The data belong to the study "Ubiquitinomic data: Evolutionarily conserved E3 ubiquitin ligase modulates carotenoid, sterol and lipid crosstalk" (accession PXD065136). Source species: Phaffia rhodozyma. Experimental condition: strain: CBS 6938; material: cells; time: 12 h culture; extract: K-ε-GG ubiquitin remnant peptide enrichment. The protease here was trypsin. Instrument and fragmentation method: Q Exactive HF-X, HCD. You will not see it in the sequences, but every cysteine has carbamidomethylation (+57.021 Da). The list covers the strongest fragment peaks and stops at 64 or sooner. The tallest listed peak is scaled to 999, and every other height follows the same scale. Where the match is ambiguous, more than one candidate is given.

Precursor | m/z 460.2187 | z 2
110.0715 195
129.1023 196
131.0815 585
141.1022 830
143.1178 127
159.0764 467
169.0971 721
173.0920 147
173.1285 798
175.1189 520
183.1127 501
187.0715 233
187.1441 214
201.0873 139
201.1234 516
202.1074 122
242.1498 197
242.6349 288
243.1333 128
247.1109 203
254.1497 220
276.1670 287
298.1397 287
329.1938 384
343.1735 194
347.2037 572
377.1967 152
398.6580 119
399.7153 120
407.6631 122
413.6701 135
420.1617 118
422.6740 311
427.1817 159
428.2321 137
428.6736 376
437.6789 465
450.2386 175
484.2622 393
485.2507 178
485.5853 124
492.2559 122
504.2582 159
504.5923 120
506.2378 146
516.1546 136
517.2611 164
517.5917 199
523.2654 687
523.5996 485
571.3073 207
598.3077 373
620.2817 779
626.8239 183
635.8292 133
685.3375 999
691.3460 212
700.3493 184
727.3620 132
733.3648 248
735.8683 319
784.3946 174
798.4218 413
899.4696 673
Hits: {"DAINEAMR": 0.90}
PTMs: none
Formula: C36H62N12O14S
Theoretical neutral mass: 918.4229 Da
Bonds covered: 5 of 7
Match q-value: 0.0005
Organism: Phaffia rhodozyma
Neutral mass: 918.423 Da
Matched peaks:
110.0715 195 ?
129.1023 196 ?
131.0815 585 ?
141.1022 830 ?
143.1178 127 ?
159.0764 467 a2
169.0971 721 ?
173.0920 147 ?
173.1285 798 ?
175.1189 520 y1
183.1127 501 ?
187.0715 233 b2
187.1441 214 ?
201.0873 139 ?
201.1234 516 ?
202.1074 122 ?
242.1498 197 ?
242.6349 288 ?
243.1333 128 ?
247.1109 203 ?
254.1497 220 ?
276.1670 287 ?
298.1397 287 ?
329.1938 384 ?
343.1735 194 ?
347.2037 572 ?
377.1967 152 y3
398.6580 119 ?
399.7153 120 ?
407.6631 122 ?
413.6701 135 ?
420.1617 118 ?
422.6740 311 ?
427.1817 159 ?
428.2321 137 ?
428.6736 376 ?
437.6789 465 ?
450.2386 175 ?
484.2622 393 ?
485.2507 178 ?
485.5853 124 ?
492.2559 122 ?
504.2582 159 ?
504.5923 120 ?
506.2378 146 y4
516.1546 136 ?
517.2611 164 ?
517.5917 199 ?
523.2654 687 ?
523.5996 485 ?
571.3073 207 ?
598.3077 373 ?
620.2817 779 y5
626.8239 183 ?
635.8292 133 ?
685.3375 999 ?
691.3460 212 ?
700.3493 184 ?
727.3620 132 ?
733.3648 248 y6
735.8683 319 ?
784.3946 174 ?
798.4218 413 ?
899.4696 673 ?